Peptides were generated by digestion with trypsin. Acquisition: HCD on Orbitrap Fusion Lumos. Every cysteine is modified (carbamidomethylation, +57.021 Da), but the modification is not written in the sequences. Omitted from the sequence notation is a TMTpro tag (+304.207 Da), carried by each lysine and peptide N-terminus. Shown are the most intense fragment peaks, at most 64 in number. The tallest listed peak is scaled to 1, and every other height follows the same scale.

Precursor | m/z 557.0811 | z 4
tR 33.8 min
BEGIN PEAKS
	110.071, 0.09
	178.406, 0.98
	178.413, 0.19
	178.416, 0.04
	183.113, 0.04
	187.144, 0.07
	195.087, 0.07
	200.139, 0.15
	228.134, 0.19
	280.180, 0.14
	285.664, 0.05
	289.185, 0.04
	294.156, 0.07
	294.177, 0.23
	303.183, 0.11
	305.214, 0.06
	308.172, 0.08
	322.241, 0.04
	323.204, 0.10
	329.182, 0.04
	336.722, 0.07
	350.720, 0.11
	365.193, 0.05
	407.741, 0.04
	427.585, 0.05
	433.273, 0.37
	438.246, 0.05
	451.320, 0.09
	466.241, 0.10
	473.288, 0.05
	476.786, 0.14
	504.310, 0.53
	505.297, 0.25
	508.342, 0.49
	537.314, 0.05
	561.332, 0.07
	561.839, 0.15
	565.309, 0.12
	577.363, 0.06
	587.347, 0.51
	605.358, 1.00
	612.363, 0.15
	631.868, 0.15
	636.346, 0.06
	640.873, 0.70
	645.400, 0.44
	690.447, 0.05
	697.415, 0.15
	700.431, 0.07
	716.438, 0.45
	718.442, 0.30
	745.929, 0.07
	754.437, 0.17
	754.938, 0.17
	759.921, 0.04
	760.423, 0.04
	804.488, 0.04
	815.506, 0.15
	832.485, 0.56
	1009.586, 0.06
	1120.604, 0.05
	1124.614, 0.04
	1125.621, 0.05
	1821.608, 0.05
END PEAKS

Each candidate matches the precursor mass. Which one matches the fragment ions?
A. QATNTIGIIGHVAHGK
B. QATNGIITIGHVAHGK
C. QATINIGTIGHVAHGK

It's C: QATINIGTIGHVAHGK. Matched ions (b and y): 13 for A, 14 for B and 20 for C.

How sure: very strong
Fragment matches: y1 at 451.320; y2 at 508.342; y3 at 645.400; y3^2 at 323.204; y4 at 716.438; y5 at 815.506; y6^2 at 476.786; y7 at 1009.586; y7^2 at 505.297; y8^2 at 561.839; y9^2 at 612.363; y10^2 at 640.873; y10^3 at 427.585; y11^2 at 697.415; y12^2 at 754.437; b1 at 433.273; b2 at 504.310; b3 at 605.358; b4 at 718.442; b5 at 832.485; y10-18^2 at 631.868; y12-17^2 at 745.929; b3-18 at 587.347; b4-18 at 700.431; a3 at 577.363; a4 at 690.447; a5 at 804.488; internal-GH at 195.087; internal-IN-28 at 200.139; internal-IN at 228.134; internal-GHV at 294.156; internal-IGH at 308.172; internal-TIN at 329.182; internal-GHVA at 365.193; imm. H at 110.071; tag ion at 305.214; y12^2 iso1 at 754.938